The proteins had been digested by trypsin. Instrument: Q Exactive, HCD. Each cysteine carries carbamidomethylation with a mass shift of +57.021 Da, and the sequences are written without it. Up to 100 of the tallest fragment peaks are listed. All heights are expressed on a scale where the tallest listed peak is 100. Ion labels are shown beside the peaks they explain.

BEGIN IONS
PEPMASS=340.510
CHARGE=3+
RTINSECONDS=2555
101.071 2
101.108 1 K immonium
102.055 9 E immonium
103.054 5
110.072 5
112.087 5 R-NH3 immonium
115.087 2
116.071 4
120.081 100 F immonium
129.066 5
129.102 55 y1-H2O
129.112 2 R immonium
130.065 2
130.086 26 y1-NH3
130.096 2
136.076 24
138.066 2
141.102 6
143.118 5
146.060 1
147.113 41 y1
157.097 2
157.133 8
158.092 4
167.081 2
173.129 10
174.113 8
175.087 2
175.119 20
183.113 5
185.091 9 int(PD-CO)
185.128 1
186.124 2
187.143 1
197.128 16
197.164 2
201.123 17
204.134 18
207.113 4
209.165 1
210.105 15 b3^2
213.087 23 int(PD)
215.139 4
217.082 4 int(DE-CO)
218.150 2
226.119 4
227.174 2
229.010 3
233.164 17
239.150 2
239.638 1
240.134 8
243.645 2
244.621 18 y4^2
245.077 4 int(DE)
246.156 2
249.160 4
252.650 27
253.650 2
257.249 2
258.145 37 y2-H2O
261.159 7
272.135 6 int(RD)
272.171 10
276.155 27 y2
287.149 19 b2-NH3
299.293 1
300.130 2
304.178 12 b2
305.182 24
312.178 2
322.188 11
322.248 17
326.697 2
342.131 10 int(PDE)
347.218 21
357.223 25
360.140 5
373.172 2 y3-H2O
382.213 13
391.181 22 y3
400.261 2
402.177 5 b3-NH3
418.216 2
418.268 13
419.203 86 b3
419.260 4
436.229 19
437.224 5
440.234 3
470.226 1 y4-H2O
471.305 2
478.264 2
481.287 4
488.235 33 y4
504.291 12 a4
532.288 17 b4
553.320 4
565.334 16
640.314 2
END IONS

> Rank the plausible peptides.
FRDIPDEK, probability 0.99

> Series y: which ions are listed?
y1, y2, y3 and y4.

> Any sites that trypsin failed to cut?
No cut occurred after R2, so the count is 1.